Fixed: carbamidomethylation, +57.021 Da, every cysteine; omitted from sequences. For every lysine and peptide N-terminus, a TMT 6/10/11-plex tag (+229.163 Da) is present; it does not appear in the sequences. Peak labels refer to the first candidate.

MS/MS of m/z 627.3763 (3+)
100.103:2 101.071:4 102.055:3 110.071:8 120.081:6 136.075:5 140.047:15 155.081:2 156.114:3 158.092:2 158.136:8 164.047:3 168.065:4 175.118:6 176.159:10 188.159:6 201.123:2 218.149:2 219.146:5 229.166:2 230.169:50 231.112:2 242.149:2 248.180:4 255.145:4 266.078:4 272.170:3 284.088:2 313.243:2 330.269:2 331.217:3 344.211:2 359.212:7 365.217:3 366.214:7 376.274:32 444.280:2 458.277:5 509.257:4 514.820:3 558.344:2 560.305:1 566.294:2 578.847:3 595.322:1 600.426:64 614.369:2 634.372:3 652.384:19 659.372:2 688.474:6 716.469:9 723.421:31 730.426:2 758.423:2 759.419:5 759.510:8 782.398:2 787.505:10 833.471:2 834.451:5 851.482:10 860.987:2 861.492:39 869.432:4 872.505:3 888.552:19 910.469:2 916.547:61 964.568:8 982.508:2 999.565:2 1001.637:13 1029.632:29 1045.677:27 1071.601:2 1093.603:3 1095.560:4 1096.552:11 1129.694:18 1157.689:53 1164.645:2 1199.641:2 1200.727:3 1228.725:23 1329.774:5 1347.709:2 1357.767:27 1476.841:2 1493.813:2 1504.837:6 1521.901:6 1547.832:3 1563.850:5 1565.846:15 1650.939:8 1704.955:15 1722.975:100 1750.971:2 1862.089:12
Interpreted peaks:
m/z 376.274: y1
m/z 652.384: y3
m/z 723.421: y4
m/z 851.482: y5
m/z 964.568: y6
m/z 1093.603: y7
m/z 1164.645: y8
m/z 1521.901: y9
m/z 359.212: b1
m/z 716.469: b2
m/z 787.505: b3
m/z 916.547: b4
m/z 1029.632: b5
m/z 1157.689: b6
m/z 1228.725: b7
m/z 1357.767: b8
m/z 1504.837: b9
m/z 634.372: y3-H2O
m/z 833.471: y5-H2O
m/z 834.451: y5-NH3
m/z 331.217: a1
m/z 688.474: a2
m/z 759.510: a3
m/z 888.552: a4
m/z 1001.637: a5
m/z 1129.694: a6
m/z 1200.727: a7
m/z 1329.774: a8
m/z 1476.841: a9
m/z 558.344: int. KAE
m/z 101.071: imm(Q)
m/z 102.055: imm(E)
m/z 120.081: imm(F)
m/z 230.169: cleaved tag
ID: EKAELQAEFK
Confidence: 99%
Mods: only the fixed ones | Theoretical neutral mass: 1879.1023 Da | Precursor error: +2.5 ppm | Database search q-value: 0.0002

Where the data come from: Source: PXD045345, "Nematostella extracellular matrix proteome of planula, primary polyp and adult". Source species: Nematostella vectensis. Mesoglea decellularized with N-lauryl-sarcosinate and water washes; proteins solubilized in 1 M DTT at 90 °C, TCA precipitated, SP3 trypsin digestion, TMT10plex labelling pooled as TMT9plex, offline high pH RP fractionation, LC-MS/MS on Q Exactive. Recorded for this sample: material: decellularized mesoglea (extracellular matrix). The peptides come from proteins digested with trypsin. MS instrument: Q Exactive.